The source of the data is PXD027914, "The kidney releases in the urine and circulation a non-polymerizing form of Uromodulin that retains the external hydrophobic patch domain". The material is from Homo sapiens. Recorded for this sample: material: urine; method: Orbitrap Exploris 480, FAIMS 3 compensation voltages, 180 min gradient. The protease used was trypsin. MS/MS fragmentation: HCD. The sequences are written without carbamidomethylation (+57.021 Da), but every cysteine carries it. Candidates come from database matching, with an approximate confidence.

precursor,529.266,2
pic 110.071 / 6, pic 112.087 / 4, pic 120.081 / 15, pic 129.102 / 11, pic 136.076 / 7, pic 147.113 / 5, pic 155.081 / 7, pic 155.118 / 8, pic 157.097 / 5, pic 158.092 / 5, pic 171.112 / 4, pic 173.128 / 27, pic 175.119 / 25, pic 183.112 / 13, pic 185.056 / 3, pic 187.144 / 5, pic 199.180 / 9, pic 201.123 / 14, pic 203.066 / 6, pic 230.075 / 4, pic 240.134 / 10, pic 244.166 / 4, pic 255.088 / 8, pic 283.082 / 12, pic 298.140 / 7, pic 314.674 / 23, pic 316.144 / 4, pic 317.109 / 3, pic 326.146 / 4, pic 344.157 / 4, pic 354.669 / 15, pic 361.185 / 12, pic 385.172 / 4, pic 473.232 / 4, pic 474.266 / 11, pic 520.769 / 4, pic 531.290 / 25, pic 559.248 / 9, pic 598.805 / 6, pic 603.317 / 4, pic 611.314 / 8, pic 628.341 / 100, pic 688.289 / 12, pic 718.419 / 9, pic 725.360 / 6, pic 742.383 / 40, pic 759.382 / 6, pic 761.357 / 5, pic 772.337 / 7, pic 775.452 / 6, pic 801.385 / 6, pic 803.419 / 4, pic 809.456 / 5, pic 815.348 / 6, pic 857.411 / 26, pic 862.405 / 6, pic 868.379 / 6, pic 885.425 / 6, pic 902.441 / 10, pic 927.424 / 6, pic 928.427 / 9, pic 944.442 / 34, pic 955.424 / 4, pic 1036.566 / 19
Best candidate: LSDNPGLGER
Certainty: almost certain, 99%
Runners-up: none found
Modifications: none
Formula: C43H72N14O17
Intensity explained: 60%
Protein match: Monocyte differentiation antigen CD14 (CD14, P08571)
Cleavage: one end was not made by the enzyme
Residues whose order the peaks leave open: G8-E9
Fragment annotation:
- y6+, 628.341
- y7+, 742.383
- y9+, 944.442
- a2+, 173.128
- y8+, 857.411
- y5+, 531.290
- y1+, 175.119
- y6++, 314.674
- b2+, 201.123
- b2-H2O+, 183.112
- y3+, 361.185
- y4+, 474.266
- y6-NH3+, 611.314
- b3-H2O+, 298.140
- int. PG, 155.081
- int. SD, 203.066
- y9-NH3+, 927.424
- y7-NH3+, 725.360
- y1-NH3+, 158.092
- int. DN, 230.075
- int. GL, 171.112
- y3-NH3+, 344.157
- Imm-R-NH3, 112.087
- int. SD-H2O, 185.056
- int. SDN, 317.109